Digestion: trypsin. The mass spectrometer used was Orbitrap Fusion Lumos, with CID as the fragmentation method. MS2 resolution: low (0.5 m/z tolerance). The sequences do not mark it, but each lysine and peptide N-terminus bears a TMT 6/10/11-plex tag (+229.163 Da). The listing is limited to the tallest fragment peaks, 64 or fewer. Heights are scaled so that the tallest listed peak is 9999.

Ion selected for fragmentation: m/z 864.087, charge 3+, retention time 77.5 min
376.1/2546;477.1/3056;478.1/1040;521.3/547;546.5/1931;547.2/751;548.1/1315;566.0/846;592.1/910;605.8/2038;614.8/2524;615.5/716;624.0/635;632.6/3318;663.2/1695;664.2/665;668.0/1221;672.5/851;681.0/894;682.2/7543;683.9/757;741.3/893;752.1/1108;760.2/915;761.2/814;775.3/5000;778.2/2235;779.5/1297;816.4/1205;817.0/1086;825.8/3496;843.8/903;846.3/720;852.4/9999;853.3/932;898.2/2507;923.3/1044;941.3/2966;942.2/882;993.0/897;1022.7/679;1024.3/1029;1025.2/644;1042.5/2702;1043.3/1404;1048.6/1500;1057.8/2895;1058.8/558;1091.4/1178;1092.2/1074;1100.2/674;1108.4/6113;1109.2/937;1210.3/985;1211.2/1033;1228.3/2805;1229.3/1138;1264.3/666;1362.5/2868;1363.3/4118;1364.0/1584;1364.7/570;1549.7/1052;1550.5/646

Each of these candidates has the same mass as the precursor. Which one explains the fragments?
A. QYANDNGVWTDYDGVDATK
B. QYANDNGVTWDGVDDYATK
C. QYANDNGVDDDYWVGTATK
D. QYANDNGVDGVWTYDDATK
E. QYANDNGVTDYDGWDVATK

Option D. Matching b and y ions: 7 for A, 8 for B, 6 for C, 13 for D and 6 for E.

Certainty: firm, 99%
Matched peaks: 376.1 is y1, 477.1 is y2, 548.1 is y3, 663.2 is y4, 778.2 is y5, 941.3 is y6, 1042.5 is y7, 1228.3 is y8, 614.8 is y8^2+, 521.3 is b2, 592.1 is b3, 1091.4 is b8, 632.6 is b10^2+, 1362.5 is b11, 682.2 is b11^2+, 775.3 is b12^2+, 825.8 is b13^2+, 1057.8 is b17^2+, 760.2 is y5-18, 923.3 is y6-18, 1024.3 is y7-18, 683.9 is y10-18^2+, 741.3 is y11-18^2+, 816.4 is b13-18^2+, 478.1 is y2 13C, 942.2 is y6 13C, 1025.2 is y7-18 13C, 1043.3 is y7 13C, 1229.3 is y8 13C